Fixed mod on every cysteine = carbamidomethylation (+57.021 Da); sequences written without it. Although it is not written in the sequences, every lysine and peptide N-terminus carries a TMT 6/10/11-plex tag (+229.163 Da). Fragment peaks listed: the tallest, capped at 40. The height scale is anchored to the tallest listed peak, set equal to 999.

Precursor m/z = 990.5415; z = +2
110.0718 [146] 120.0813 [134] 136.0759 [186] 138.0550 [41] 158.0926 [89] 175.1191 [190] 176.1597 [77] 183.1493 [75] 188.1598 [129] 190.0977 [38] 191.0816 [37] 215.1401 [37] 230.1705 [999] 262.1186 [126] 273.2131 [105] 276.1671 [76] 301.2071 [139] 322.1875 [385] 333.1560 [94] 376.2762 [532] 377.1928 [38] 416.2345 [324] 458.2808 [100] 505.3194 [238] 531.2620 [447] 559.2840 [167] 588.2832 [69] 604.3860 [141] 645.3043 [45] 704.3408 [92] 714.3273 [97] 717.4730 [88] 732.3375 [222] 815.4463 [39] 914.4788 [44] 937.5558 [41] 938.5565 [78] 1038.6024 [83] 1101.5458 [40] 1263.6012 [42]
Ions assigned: y1 +K at 376.2762 | y2 +E at 505.3194 | y3 +V at 604.3860 | y4 +L at 717.4730 | y6 +GY at 937.5558 | y7 +T at 1038.6024 | b1 +A at 301.2071 | b2 +D at 416.2345 | b3 +D at 531.2620 | b4 +G at 588.2832 | b5 +G at 645.3043 | b6 +S at 732.3375 | b11 at 1263.6012 | b6-H2O at 714.3273 | a1 at 273.2131 | a6 at 704.3408 | int IT at 215.1401 | Imm-Y at 136.0759 | cleaved tag at 230.1705
Plausible peptides:
1. ADDGGSPITGYLVEK (0.99)
Mods: only the fixed ones; Chemical formula: C82[13C]8H144N18[15N]2O29; Calculated mass: 1979.0617 Da; Precursor mass error: +3.4 ppm; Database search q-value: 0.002; Source protein: Titin (Ttn, A2ASS6); Organism: Mus musculus; Residues the ladder does not order: P7-I8, G10-Y11

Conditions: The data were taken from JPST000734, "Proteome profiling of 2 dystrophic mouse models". The biological source of the sample is Mus musculus. Conditions of this sample: strain: C57BL/6 background; material: tibialis anterior muscle; health: mixed: healthy and Duchenne muscular dystrophy models; multiplexed genotypes: wild type, mdx, mdx52 (3 mice each); fraction: IEF fraction 13. Proteins were proteolysed with trypsin. The fragmentation method was HCD, and the measurements were made on Q Exactive.